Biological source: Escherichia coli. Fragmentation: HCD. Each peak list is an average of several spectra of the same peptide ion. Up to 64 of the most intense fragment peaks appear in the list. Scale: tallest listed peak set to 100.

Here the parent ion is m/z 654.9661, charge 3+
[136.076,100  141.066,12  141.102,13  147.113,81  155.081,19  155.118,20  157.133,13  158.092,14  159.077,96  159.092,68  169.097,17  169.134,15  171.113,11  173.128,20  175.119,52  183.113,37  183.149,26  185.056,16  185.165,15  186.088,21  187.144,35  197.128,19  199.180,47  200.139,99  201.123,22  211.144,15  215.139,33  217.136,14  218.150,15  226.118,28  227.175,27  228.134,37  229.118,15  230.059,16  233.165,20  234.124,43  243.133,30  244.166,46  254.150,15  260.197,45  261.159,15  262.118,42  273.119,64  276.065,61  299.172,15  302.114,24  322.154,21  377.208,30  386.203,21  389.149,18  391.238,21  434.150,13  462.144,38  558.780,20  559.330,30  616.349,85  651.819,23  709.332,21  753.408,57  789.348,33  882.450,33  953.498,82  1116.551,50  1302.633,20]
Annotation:
147.11 → y1
260.20 → y2
391.24 → y3
559.33 → y5
616.35 → y6
753.41 → y7
377.21 → y7^2
882.45 → y8
1116.55 → y10
558.78 → y10^2
1302.63 → y11
651.82 → y11^2
709.33 → y12^2
789.35 → y13^2
159.08 → b2
273.12 → b3
386.20 → b4
141.07 → b2-18
141.10 → int(PA-28)
155.08 → int(GP)
158.09 → int(AN-28)
169.10 → int(PA)
186.09 → int(AN)
200.14 → int(NL-28)
226.12 → int(GPA)
228.13 → int(NL)
276.07 → int(C(cam)D)
299.17 → int(ANL)
302.11 → int(DW)
389.15 → int(LC(cam)D)
462.14 → int(C(cam)DW)
136.08 → imm. Y
159.09 → imm. W
Top candidate: SANLC(cam)DWYAEHGPAMLK
P(correct): 99%
Molecular formula: C86H127N23O26S2; Monoisotopic mass: 1961.8764 Da; Matched intensity: 62%; Order not shown by the fragments: S1-A2, Y8-A9, P13-A14